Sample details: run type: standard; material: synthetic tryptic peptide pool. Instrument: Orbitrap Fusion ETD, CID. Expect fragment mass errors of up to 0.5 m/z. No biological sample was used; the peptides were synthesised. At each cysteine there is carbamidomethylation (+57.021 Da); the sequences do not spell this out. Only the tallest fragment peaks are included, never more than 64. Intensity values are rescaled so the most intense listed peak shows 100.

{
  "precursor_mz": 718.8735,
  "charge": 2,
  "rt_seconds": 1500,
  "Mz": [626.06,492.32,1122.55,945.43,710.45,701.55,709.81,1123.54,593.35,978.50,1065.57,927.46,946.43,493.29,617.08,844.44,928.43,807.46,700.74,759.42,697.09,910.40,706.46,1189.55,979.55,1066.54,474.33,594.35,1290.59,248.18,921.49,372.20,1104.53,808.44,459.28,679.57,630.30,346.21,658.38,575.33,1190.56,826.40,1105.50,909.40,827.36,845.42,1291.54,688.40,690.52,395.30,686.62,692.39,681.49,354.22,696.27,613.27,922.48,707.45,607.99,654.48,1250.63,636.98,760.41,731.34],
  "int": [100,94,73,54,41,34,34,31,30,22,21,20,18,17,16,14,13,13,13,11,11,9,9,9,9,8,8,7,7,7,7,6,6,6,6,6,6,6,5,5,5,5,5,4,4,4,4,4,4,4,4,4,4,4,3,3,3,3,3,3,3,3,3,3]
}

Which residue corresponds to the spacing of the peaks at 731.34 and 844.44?
It works out to 113.10, which fits leucine or isoleucine (L/I) (residue mass 113.08).

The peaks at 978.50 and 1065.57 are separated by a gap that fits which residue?
The residue matching the gap of 87.07 is serine (S), residue mass 87.03.

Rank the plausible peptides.
GEKGSGNTLTPFTK (99%)

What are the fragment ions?
626.06,y12++
492.32,y4
1122.55,y11
945.43,b10
709.81,p-H2O++
1123.54,y11 iso1
593.35,y5
978.50,y9
1065.57,y10
927.46,b10-H2O
946.43,b10 iso1
493.29,y4 iso1
617.08,y12-H2O++
844.44,b9
807.46,y7
706.46,y6
1189.55,b12
979.55,y9 iso1
1066.54,y10 iso1
474.33,y4-H2O
594.35,y5 iso1
1290.59,b13
248.18,y2
921.49,y8
372.20,b4
1104.53,y11-H2O
808.44,y7 iso1
459.28,b5
630.30,b7
575.33,y5-H2O
1190.56,b12 iso1
826.40,b9-H2O
845.42,b9 iso1
1291.54,b13 iso1
688.40,y6-H2O
690.52,y13++
395.30,y3
354.22,b4-H2O
613.27,b7-NH3
922.48,y8 iso1
707.45,y6 iso1
1250.63,y12
731.34,b8

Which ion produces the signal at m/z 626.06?
Ion: y12++. m/z: 626.06. Corresponds to the last 12 residues (KGSGNTLTPFTK), charge 2+.

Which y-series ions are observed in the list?
y2, y3, y4, y5, y6, y7, y8, y9, y10, y11, y12 and y13.

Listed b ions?
b4, b5, b7, b8, b9, b10, b12 and b13.

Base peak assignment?
m/z 626.06 = y12++; the last 12 residues (KGSGNTLTPFTK), charge 2+.